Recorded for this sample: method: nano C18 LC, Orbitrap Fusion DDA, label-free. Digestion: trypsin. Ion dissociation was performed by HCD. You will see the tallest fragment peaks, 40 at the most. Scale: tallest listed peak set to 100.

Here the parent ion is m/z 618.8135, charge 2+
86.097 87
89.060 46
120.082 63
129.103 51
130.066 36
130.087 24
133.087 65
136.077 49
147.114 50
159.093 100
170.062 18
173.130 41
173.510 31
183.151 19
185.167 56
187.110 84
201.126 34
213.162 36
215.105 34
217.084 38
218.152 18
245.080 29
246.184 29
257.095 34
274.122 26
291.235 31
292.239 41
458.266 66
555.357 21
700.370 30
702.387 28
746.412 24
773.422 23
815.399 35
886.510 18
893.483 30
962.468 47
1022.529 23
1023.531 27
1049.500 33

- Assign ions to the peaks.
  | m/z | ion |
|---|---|
| 120.082 | imm(F) |
| 129.103 | y1-H2O+ |
| 130.087 | y1-NH3+ |
| 147.114 | y1+ |
| 187.110 | a2+ |
| 201.126 | y2-NH3+ |
| 215.105 | b2+ |
| 218.152 | y2+ |
| 746.412 | y7+ |
| 893.483 | y8+ |
| 1022.529 | y9+ |
| 1023.531 | y9+ iso1 |

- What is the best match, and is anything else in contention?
  DVEFSEVVNAK
Estimated probability: 0.99
Probably mixed in: WSFDGNAPDVK [z=2] - y2+ 246.184, b2+ 274.122, y4+ 458.266, y7+ 700.370, y8+ 815.399, y9+ 962.468, y10+ 1049.500